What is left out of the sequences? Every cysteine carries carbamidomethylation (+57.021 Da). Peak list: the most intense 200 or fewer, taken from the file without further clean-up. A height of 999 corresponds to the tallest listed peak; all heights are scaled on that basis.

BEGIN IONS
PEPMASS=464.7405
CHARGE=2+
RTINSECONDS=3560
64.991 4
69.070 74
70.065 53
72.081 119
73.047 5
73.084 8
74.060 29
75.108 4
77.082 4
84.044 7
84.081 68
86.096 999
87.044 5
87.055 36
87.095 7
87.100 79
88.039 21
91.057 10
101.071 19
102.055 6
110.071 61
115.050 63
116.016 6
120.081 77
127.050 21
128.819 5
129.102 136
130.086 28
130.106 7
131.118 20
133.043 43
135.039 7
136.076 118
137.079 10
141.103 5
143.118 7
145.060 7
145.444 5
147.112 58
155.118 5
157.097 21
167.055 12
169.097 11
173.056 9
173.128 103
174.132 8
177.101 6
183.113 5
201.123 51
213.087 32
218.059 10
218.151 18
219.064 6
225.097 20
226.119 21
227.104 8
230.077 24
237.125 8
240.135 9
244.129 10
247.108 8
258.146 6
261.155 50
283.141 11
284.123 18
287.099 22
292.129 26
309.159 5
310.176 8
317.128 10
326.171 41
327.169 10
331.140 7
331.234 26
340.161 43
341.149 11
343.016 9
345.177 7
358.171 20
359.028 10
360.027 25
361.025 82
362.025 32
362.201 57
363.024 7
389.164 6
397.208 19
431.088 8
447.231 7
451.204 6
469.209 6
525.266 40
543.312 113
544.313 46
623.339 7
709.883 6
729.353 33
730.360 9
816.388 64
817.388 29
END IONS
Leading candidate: GGDGVPDLAK
Certainty: 0.99
Mods: none; Formula: C39H65N11O15; Monoisotopic mass: 927.4662 Da; Mass error: +0.3 ppm; Matched intensity: 56%; Backbone bonds with an ion: 7 of 9; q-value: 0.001; Neutral mass: 927.466 Da
Matched peaks: 70.065 imm P, 72.081 imm V, 73.084 imm V+i, 84.081 imm K-NH3, 86.096 imm L/I, 87.055 a2, 88.039 imm D, 115.050 b2, 129.102 y1-H2O, 130.086 y1-NH3, 130.106 y1-H2O+i, 145.060 internal GD-CO, 147.112 y1, 157.097 internal GV, 173.056 internal GD, 201.123 y2-NH3, 213.087 internal PD, 218.151 y2, 230.077 b3, 287.099 b4, 326.171 internal PDL, 331.234 y3, 397.208 internal PDLA, 543.312 y5, 544.313 y5+i

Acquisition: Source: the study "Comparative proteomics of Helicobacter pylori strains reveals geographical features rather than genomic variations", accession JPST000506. The sample: organism: Helicobacter pylori. The digest was prepared with trypsin.